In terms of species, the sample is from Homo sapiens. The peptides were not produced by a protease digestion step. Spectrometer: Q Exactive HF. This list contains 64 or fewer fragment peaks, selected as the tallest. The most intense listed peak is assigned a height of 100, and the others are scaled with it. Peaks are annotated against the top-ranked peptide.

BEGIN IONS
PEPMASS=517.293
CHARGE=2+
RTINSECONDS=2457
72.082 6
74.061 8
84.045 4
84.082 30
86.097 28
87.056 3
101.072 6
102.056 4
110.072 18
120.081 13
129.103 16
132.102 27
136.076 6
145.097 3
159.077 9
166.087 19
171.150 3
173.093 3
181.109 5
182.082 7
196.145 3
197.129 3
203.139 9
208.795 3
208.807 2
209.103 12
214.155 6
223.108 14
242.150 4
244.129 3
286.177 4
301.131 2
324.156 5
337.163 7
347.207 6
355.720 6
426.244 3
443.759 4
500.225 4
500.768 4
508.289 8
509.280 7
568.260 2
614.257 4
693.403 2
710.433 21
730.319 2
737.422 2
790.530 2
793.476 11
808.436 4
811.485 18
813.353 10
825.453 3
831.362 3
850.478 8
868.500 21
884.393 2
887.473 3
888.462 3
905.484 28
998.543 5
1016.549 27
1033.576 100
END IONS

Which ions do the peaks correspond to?
166.087 is y1, 223.108 is y2, 324.156 is y3, 808.436 is y7, 905.484 is y8, 710.433 is b6, 355.720 is b6++, 811.485 is b7, 868.500 is b8, 887.473 is y8-H2O, 888.462 is y8-NH3, 693.403 is b6-NH3, 347.207 is b6-NH3++, 793.476 is b7-H2O, 426.244 is b8-NH3++, 508.289 is precursor-H2O++, 1033.576 is precursor, 74.061 is imm(T), 84.045 is imm(Q-NH3), 84.082 is imm(K-NH3), 86.097 is imm(L/I), 101.072 is imm(Q), 120.081 is imm(F)

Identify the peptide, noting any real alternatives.
KPRSLQTGF (very high)